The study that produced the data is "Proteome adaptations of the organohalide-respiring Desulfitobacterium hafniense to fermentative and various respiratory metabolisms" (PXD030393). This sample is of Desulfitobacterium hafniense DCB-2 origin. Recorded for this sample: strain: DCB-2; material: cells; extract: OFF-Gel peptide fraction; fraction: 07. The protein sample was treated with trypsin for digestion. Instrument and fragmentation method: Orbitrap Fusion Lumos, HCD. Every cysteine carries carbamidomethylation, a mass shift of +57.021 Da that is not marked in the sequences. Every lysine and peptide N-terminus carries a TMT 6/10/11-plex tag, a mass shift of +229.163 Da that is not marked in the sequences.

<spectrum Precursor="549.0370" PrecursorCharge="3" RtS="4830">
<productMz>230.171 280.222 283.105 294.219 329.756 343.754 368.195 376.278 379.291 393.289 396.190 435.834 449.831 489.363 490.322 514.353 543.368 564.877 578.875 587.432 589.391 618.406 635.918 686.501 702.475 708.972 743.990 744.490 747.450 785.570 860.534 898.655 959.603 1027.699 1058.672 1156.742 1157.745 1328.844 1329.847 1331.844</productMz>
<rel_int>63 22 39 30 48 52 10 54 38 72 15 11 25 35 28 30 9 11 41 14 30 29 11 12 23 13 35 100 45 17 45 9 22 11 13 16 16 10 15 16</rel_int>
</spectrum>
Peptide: KVVIEEIK
Estimated probability: 0.99
Other candidates: nothing close
Bond coverage: 7 of 7; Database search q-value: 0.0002; Source protein: Peptidase M16 domain protein (Dhaf_3667, B8FQZ7); Position in protein: 121-128; Species: Desulfitobacterium hafniense; Measured neutral mass: 1644.089 Da
Marked peaks:
393.289,b3++
230.171,cleaved tag
376.278,y1
343.754,b2++
747.450,y4
860.534,y5
578.875,b6++
489.363,y2
294.219,b1++
514.353,b5++
618.406,y3
449.831,b4++
959.603,y6
785.570,b3
1157.745,b6 isotope
1156.742,b6
587.432,b1
1058.672,y7
686.501,b2
1027.699,b5
898.655,b4